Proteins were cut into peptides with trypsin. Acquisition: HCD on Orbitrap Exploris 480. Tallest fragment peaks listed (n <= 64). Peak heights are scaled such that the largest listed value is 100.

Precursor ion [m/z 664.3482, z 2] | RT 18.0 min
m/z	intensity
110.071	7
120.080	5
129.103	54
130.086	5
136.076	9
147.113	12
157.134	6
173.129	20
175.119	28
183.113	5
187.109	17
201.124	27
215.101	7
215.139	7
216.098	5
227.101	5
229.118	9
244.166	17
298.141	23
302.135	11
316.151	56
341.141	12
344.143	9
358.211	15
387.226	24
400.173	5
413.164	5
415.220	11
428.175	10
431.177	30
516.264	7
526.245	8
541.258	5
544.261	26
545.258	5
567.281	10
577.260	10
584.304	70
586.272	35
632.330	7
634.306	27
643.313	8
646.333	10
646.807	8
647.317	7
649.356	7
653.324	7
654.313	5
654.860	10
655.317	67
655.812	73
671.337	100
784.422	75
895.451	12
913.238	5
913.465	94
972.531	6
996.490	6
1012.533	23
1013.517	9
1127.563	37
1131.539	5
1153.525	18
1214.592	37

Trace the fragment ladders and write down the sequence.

Given a precursor m/z of 664.3482 and a charge of 2+, the neutral mass equals 1326.682 Da.

The y ions, taken from the C-terminus, build up from water plus a proton (19.018):
y1 147.113: +128.095 = K
y2 244.166: +97.053 = P
y3 358.211: +114.045 = N
y5 584.304: +226.093 = a gap (could be E + P, in either order)
y6 671.337: +87.033 = S
y7 784.422: +113.085 = L/I
y8 913.465: +129.043 = E
y9 1012.533: +99.068 = V
y10 1127.563: +115.030 = D
y11 1214.592: +87.029 = S
Intact peptide (MH+) less the final y ion: 113.10 = L/I

b series from the N-terminal end, starting value H+ (1.007):
b2 201.124: +200.117 = a gap (could be L/I + S, or T + V, in either order)
b3 316.151: +115.027 = D
b4 415.220: +99.069 = V
b5 544.261: +129.041 = E

Together the steps give LSDVELS[226.093]NPK, with each open stretch written as its mass. Each L may be isoleucine.

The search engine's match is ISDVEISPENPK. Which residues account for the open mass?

- PE: calculated 226.095, observed 226.093
The whole peptide comes to 1326.667 Da, against 1326.682 measured.

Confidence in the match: 90%
Assignments: [(129.103, "y1-H2O"), (130.086, "y1-NH3"), (147.113, "y1"), (173.129, "a2"), (183.113, "b2-H2O"), (187.109, "internal-DV-CO"), (201.124, "b2"), (215.101, "internal-DV"), (227.101, "internal-PE"), (229.118, "internal-VE"), (244.166, "y2"), (298.141, "b3-H2O"), (302.135, "internal-SDV"), (316.151, "b3"), (358.211, "y3"), (387.226, "a4"), (415.220, "b4"), (428.175, "internal-SPEN"), (431.177, "internal-SDVE"), (516.264, "a5"), (544.261, "b5"), (567.281, "y5-NH3"), (584.304, "y5"), (653.324, "y6-H2O"), (654.313, "y6-NH3"), (671.337, "y6"), (784.422, "y7"), (895.451, "y8-H2O"), (913.465, "y8"), (1012.533, "y9"), (1127.563, "y10"), (1214.592, "y11")]